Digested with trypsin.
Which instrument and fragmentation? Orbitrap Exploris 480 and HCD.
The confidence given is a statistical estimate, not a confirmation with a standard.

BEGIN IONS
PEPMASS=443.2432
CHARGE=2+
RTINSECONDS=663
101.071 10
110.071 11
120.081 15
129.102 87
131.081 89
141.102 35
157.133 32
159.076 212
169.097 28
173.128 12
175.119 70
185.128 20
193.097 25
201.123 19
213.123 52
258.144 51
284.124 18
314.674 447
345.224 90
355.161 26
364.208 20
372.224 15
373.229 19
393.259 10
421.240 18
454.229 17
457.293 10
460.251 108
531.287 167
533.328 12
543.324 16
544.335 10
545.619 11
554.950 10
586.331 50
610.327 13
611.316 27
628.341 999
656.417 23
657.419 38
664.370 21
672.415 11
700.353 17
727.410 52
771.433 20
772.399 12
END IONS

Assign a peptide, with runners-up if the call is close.
- SAVPADAVR 99%

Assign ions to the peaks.
* 628.341 = y6
* 314.674 = y6 2+
* 159.076 = b2
* 531.287 = y5
* 460.251 = y4
* 345.224 = y3
* 131.081 = a2
* 175.119 = y1
* 727.410 = y7
* 258.144 = b3
* 141.102 = int PA-CO
* 169.097 = int PA
* 611.316 = y6-NH3
* 355.161 = int PADA
* 364.208 = y7 2+
* 284.124 = int PAD
* 454.229 = int PADAV
* 610.327 = y6-H2O

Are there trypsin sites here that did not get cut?
No, none.

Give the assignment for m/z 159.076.
Peak m/z 159.076 -> b2: the first 2 residues (SA), charge 1+.